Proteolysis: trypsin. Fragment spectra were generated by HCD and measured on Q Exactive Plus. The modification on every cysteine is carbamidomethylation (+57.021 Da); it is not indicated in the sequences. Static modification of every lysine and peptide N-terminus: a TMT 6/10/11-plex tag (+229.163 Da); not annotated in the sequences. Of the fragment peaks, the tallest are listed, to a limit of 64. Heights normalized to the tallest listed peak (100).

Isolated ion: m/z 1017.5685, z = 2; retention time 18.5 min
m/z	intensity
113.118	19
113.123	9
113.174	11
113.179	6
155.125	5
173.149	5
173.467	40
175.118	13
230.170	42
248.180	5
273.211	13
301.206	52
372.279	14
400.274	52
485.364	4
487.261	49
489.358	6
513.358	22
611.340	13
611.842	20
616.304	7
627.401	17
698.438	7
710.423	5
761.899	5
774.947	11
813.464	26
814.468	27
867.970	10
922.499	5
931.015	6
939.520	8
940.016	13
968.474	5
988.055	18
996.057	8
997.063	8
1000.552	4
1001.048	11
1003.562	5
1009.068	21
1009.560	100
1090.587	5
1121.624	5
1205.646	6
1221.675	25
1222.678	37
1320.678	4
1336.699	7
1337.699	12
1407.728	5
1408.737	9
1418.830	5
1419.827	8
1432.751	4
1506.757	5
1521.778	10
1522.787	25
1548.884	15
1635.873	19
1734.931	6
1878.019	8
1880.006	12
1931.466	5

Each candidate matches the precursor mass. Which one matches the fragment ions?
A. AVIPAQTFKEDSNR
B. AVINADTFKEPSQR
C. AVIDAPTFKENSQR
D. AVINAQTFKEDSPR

B. b and y ions that find a matching peak: 5 for A, 15 for B, 5 for C and 9 for D.

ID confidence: 0.99
Ions assigned:
- 400.274: b2
- 301.206: b1
- 487.261: y4
- 230.170: cleaved tag
- 1222.678: y8 isotope
- 814.468: b6 isotope
- 813.464: b6
- 1221.675: y8
- 513.358: b3
- 611.842: y8++ isotope
- 627.401: b4
- 372.279: a2
- 273.211: a1
- 611.340: y8++
- 175.118: y1
- 1337.699: y9 isotope
- 1521.778: y11
- 1419.827: b9 isotope
- 698.438: b5
- 1336.699: y9
- 616.304: y5
- 1407.728: y10
- 1418.830: b9
- 485.364: a3